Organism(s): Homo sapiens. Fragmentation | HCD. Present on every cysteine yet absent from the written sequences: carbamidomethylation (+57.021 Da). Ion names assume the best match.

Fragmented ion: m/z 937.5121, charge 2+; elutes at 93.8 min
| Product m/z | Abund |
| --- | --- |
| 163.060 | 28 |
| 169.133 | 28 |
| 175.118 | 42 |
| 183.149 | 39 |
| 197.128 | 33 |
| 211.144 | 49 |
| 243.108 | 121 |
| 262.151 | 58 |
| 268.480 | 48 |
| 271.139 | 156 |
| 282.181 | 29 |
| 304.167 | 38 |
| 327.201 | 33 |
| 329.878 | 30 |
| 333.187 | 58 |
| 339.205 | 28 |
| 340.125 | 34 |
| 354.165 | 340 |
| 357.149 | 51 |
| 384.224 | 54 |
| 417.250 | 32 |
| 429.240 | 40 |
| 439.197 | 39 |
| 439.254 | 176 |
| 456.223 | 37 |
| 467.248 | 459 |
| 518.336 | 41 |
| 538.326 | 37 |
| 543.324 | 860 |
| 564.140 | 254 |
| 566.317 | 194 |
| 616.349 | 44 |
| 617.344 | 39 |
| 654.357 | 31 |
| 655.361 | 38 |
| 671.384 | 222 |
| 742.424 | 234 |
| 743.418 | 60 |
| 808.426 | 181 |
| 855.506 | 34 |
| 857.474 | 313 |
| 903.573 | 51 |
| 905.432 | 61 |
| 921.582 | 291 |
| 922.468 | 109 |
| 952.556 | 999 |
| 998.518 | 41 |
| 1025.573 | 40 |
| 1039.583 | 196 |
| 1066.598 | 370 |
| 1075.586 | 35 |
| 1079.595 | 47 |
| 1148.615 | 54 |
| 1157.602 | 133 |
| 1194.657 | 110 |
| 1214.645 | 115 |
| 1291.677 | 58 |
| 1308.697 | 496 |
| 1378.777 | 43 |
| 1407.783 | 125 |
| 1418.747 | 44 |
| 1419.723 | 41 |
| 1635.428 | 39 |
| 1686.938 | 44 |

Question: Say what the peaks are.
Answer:
ion	m/z
y9	952.556
y5	543.324
y12	1308.697
b4	467.248
y10	1066.598
b3	354.165
y7	742.424
y6	671.384
b5	566.317
b7	808.426
a4	439.254
y13	1407.783
internal-NQ	243.108
y11	1194.657
b8	922.468
b8-NH3	905.432
y2	262.151
y12-NH3	1291.677
y3	333.187
internal-NQN	357.149
internal-PI	211.144
y1	175.118
y4-NH3	429.240
internal-PI-CO	183.149
a5	538.326
y8	855.506
internal-LVN	327.201
y6-NH3	654.357
internal-PIA	282.181
internal-QPL	339.205

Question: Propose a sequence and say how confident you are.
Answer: (-17.03)-QELLVNQNPIAQPLASR, 99%

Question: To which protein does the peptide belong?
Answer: H/ACA ribonucleoprotein complex subunit 2 (NHP2, Q9NX24), residues 25 to 41.